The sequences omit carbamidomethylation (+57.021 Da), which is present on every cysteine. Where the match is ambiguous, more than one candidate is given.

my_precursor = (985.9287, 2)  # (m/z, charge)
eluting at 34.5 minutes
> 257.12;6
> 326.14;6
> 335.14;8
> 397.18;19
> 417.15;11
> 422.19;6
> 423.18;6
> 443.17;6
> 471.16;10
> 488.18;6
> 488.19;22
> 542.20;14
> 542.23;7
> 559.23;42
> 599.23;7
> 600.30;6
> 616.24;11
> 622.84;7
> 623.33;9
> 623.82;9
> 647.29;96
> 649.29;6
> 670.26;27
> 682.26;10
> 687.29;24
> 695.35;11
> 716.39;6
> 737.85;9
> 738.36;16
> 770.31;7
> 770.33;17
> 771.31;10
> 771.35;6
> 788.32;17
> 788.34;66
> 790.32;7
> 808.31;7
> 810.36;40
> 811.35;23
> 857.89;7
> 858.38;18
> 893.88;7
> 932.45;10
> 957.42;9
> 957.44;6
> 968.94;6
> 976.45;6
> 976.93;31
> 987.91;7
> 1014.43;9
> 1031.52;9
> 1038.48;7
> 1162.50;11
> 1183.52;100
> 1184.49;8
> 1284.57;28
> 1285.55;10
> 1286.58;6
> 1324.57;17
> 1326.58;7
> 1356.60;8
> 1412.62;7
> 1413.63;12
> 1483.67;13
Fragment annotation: {"b3": 257.12, "y2": 335.14, "b4": 417.15, "y3": 422.19, "b5-NH3": 471.16, "b5": 488.19, "b6-NH3": 542.20, "b6": 559.23, "b7-NH3": 599.23, "b7": 616.24, "y5": 647.29, "b8-NH3": 670.26, "b8": 687.29, "b9-H2O": 770.33, "b9-NH3": 771.31, "b9": 788.34, "y6": 810.36, "y7": 957.42, "prec-H2O²⁺": 976.93, "b11": 1014.43, "y9": 1183.52, "y10": 1284.57, "b13": 1324.57, "y12": 1412.62, "y12 isotope": 1413.63, "y13": 1483.67}
Best candidate: NAACAAGATPEFYPQSCR
Certainty: 99%
Mods: only the fixed ones
Calculated mass: 1969.8411 Da
Error: +0.9 ppm
Matched intensity: 66%
Bond coverage: 12 of 17
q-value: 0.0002
Source protein: H(2):CoB-CoM heterodisulfide,ferredoxin reductase subunit C (NEF87_001641, A0ABY6HPB4)
Residues: 101-118
Organism: Candidatus Lokiarchaeum
Measured neutral mass: 1969.843 Da

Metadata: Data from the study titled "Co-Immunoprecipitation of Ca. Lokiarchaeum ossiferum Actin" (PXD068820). The sample was sourced from Candidatus Lokiarchaeum ossiferum. The sample: material: formaldehyde-crosslinked cell lysate; treatment: IgG beads (control); extract: immunoprecipitation, on-bead digest. Proteins were digested with trypsin. Data were collected on timsTOF HT.